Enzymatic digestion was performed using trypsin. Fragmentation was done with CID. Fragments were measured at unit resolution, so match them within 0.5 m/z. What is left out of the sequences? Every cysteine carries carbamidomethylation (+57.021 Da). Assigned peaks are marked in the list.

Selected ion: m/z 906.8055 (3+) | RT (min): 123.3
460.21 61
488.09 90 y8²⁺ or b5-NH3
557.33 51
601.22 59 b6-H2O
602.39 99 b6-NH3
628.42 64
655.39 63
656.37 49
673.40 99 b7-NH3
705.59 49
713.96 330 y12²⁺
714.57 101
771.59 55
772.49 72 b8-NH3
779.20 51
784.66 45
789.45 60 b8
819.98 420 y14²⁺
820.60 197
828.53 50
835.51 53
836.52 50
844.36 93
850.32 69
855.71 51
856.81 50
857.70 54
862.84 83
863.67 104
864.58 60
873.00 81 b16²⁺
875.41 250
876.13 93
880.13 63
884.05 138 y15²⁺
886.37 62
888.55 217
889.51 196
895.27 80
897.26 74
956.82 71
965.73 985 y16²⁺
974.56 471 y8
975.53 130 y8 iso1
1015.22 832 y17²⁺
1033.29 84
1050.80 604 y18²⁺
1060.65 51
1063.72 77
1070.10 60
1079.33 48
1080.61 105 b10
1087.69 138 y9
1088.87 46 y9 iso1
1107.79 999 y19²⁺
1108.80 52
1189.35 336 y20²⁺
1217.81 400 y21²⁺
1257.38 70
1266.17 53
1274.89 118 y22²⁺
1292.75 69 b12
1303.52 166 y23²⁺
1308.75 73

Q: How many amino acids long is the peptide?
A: 24 residues in total.

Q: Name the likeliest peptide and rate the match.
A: LGNGYNAVYQPDPNKLPNAVFWLK
P(correct): 99%

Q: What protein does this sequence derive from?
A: Na+/alanine symporter family protein (NWMN_0883, A0A0H3K7V2), residues 506 to 529.